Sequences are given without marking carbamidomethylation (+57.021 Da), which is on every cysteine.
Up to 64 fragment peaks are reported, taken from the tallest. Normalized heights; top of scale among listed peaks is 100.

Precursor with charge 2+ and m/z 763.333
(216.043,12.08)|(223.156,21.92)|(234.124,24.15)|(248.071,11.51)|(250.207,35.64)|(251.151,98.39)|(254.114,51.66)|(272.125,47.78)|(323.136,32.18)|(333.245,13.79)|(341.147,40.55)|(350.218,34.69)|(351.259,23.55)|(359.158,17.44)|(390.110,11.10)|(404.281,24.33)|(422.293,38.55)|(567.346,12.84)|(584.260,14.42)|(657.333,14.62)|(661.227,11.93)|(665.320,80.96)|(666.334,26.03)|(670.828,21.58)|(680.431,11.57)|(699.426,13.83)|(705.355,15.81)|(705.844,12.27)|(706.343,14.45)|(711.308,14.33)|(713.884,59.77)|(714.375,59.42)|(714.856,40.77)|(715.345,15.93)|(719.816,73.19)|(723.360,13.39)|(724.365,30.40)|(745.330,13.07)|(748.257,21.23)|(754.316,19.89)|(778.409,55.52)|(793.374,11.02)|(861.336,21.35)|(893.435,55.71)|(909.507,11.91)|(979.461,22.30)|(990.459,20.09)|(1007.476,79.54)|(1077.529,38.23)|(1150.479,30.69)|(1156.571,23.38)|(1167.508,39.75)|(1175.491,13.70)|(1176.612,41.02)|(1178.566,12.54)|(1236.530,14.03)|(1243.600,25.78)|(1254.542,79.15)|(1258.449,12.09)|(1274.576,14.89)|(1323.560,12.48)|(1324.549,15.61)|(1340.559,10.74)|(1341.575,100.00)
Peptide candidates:
* SPSSCNDLYAT[+79.9663]VK[+4.0251] (95%)
* SPSSCNDLY[+79.9663]ATVK[+4.0251] (5%)
The peaks do not settle the modification site.
Modifications: phosphorylation on T11 and a SILAC label on K13
Elemental formula: C60H93[2H]4N16O26PS
Bonds covered: 9 of 12
Protein match: Phosphoprotein associated with glycosphingolipid-enriched microdomains 1 (PAG1, Q9NWQ8)
Location: 351-363
Precursor neutral mass: 1524.651 Da
Residues whose order the peaks leave open: Y9-T11, V12-K13
Assigned peaks (best match): 248.071 = int SC, 250.207 = y2, 254.114 = b3-H2O, 272.125 = b3, 333.245 = y3-H3PO4, 341.147 = b4-H2O, 359.158 = b4, 390.110 = int CND, 404.281 = y4-H3PO4, 567.346 = y5-H3PO4, 584.260 = y9^2, 661.227 = int PSSCND, 665.320 = y5, 670.828 = y12-H3PO4^2, 680.431 = y6-H3PO4, 711.308 = y12-NH3^2, 719.816 = y12^2, 748.257 = b7, 778.409 = y6, 861.336 = b8, 893.435 = y7, 909.507 = y8-H3PO4, 990.459 = y8-NH3, 1007.476 = y8, 1150.479 = y9-NH3, 1156.571 = y10-H3PO4, 1167.508 = y9, 1236.530 = y10-H2O, 1243.600 = y11-H3PO4, 1254.542 = y10, 1258.449 = b11-H2O, 1323.560 = y11-H2O, 1324.549 = y11-NH3, 1341.575 = y11

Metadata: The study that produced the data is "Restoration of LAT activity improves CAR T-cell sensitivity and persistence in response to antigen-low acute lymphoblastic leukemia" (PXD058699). Biological source: Homo sapiens. Proteins were digested with trypsin. Run on Q Exactive HF-X, fragmented with HCD.